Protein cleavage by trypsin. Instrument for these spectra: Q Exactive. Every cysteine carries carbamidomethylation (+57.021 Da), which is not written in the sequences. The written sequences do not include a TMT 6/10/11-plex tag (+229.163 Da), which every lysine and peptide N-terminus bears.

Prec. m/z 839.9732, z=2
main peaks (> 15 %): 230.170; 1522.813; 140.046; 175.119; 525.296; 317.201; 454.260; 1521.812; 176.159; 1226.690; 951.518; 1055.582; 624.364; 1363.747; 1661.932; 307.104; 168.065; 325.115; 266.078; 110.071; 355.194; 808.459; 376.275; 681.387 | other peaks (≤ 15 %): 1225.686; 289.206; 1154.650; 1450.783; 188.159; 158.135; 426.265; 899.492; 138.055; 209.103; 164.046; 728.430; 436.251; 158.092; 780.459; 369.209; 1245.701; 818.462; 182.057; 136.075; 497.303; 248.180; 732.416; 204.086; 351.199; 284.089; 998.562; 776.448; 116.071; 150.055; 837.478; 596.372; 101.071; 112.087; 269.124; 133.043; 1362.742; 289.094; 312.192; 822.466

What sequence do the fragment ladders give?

For precursor m/z 839.9732 and charge 2+: neutral mass 1677.932 Da.

y ions: C-terminus first, starting mass water plus a proton (19.018):
y1 175.119: +156.101 = R
y ion 728.430: +553.311 = residues not identified by this step
y ion 899.492: +171.062 = maybe G + N; order not shown
y ion 998.562: +99.070 = V
y ion 1055.582: +57.020 = G
y ion 1154.650: +99.068 = V
y ion 1225.686: +71.036 = A
y ion 1362.742: +137.056 = H
The whole peptide (MH+) lies 316.20 above the last y ion, matching S with the terminal +229.16

The b-ion series, read from the N-terminus, with a start of 1.007 (one proton):
b1 317.201: +316.194 = S with the terminal +229.16
b2 454.260: +137.059 = H
b3 525.296: +71.036 = A
b4 624.364: +99.068 = V
b5 681.387: +57.023 = G
b6 780.459: +99.072 = V
b7 837.478: +57.019 = G
b8 951.518: +114.040 = N

From these steps alone: SHAVGVGN[gap 553.311]R.

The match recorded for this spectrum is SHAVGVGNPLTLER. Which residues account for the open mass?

PLTLE accounts for the 553.311 gap (calc. 553.311).
Peptide mass: 1677.937 Da (calculated).

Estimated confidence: secure, 99%
Annotation: 175.119 = y1+; 728.430 = y6+; 899.492 = y8+; 998.562 = y9+; 1055.582 = y10+; 1154.650 = y11+; 1225.686 = y12+; 1362.742 = y13+; 317.201 = b1+; 454.260 = b2+; 525.296 = b3+; 624.364 = b4+; 681.387 = b5+; 780.459 = b6+; 837.478 = b7+; 951.518 = b8+; 158.092 = y1-NH3+; 436.251 = b2-H2O+; 289.206 = a1+; 426.265 = a2+; 497.303 = a3+; 596.372 = a4+; 269.124 = internal-GNP; 312.192 = internal-PLT; 110.071 = immonium H; 112.087 = immonium R-NH3; 230.170 = cleaved tag